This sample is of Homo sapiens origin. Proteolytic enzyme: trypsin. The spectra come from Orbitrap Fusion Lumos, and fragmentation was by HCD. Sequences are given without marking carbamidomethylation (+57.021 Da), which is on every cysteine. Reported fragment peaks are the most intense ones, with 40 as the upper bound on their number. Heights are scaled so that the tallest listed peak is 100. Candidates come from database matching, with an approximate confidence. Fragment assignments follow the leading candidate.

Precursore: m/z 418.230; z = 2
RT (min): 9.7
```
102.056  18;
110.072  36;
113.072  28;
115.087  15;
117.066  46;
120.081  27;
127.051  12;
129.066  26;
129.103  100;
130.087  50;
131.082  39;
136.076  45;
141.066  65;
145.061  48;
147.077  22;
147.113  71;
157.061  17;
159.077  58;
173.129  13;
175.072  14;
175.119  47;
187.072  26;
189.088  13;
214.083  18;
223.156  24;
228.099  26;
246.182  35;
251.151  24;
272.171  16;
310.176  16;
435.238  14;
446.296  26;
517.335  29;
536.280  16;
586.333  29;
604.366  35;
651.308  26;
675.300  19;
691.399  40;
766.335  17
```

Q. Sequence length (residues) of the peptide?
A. It contains 9 residues.

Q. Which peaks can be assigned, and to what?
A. y1+ +K (147.113), y2+ +V (246.182), y4+ +SI (446.296), y5+ +A (517.335), y6+ +S (604.366), y7+ +S (691.399), b2+ +GS (145.061), y1-H2O+ (129.103), y1-NH3+ (130.087), b2-H2O+ (127.051), b3-H2O+ (214.083), a2+ (117.066)

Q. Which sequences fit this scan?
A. GSSSASIVK, confident

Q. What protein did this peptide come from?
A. Desmoglein-2 (DSG2, Q14126), residues 698 to 706.